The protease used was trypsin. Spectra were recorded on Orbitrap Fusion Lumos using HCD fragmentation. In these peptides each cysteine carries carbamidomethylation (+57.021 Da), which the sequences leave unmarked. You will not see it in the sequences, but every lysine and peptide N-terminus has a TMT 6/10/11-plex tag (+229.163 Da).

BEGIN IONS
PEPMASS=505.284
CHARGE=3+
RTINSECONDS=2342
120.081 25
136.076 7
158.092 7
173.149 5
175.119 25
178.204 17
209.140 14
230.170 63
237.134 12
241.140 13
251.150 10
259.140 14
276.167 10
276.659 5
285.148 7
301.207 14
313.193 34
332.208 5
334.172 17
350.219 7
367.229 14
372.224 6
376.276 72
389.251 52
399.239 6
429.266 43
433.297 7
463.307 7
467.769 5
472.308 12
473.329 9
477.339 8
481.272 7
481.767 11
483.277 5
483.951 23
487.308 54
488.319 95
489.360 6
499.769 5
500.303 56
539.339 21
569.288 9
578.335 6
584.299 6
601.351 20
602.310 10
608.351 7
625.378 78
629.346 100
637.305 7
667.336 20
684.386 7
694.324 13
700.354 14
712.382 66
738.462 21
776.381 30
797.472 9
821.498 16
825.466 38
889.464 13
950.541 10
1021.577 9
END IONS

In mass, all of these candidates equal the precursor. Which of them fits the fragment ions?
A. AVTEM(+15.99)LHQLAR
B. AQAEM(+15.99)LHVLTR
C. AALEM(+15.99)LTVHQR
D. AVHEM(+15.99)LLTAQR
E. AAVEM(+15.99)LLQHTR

The answer is B.

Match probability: 99%
Matched peaks:
629.346,b4
488.319,y4
625.378,y5
712.382,b5-CH4SO
230.170,tag ion
500.303,b3
389.251,y3
429.266,b2
825.466,b6-CH4SO
313.193,y5²⁺
776.381,b5
175.119,y1
483.951,precursor-CH4SO³⁺
738.462,y6
601.351,a4
821.498,y7-CH4SO
259.140,y2-NH3
301.207,b1
209.140,HV-CO internal
889.464,b6
472.308,a3
237.134,HV internal
276.167,y2
251.150,LH internal
950.541,y8-CH4SO
1021.577,y9-CH4SO
158.092,y1-NH3
350.219,LHV internal
608.351,y5-NH3
372.224,y3-NH3
483.277,b3-NH3